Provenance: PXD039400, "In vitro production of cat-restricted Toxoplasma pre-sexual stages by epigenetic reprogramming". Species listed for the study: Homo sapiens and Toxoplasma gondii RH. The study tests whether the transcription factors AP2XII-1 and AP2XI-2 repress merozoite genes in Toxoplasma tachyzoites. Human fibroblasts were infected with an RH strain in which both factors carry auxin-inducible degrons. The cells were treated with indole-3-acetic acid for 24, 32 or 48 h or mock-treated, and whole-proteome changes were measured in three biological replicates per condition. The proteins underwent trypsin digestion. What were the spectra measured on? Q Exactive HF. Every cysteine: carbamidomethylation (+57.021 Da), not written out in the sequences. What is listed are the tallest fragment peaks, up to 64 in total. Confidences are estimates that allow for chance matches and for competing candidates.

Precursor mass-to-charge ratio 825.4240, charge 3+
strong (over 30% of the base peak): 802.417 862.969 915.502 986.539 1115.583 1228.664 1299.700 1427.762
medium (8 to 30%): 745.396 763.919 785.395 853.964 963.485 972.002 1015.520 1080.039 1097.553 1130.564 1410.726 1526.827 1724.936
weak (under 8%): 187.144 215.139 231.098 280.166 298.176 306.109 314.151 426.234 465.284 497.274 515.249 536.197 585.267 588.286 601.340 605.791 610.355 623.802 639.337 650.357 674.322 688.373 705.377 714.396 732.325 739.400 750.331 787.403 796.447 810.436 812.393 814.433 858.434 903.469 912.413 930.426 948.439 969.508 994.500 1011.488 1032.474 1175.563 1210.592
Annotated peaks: y6 (601.340), y7 +S (688.373), y8 +G (745.396), y9 +G (802.417), y10 +L (915.502), y11 +A (986.539), y12 +E (1115.583), y13 +I (1228.664), y14 +A (1299.700), y14^2 (650.357), y15 +Q (1427.762), y16 +V (1526.827), y16^2 (763.919), y18 +PT (1724.936), y18^2 (862.969), y19^2 +W(diox) (972.002), y20^2 +S (1015.520), y21^2 +E (1080.039), y22^2 +T (1130.564), b2 +IT (215.139), b6 (750.331), b8 +PT (948.439), b10 +VQ (1175.563), y9-NH3 (785.395), y11-NH3 (969.508), y15-NH3 (1410.726), y15-H2O^2 (705.377), y18-H2O^2 (853.964), y19-NH3^2 (963.485), b3-H2O (298.176), b6-H2O (732.325), b8-H2O (930.426), a2 (187.144), internal TE (231.098), internal SW(diox) (306.109), internal PTVQ (426.234), internal PTVQA (497.274), internal TESW(diox) (536.197), internal PTVQAI (610.355)
Leading candidate: ITTESW(diox)PTVQAIEALGGSGGRPSK [fairly confident, 90%]
Molecular formula: C106H172N30O38
Precursor error: +2.1 ppm
Explained intensity: 88%
Cleavages seen: 16 of 23
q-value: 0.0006
From protein: Peptidyl-prolyl cis-trans isomerase (BN1205_051860, B9PYI6)
Residues: 145-168
Species: Toxoplasma gondii
Precursor neutral mass: 2473.250 Da
Residues whose order the peaks leave open: I1-T2, P7-T8, G19-K24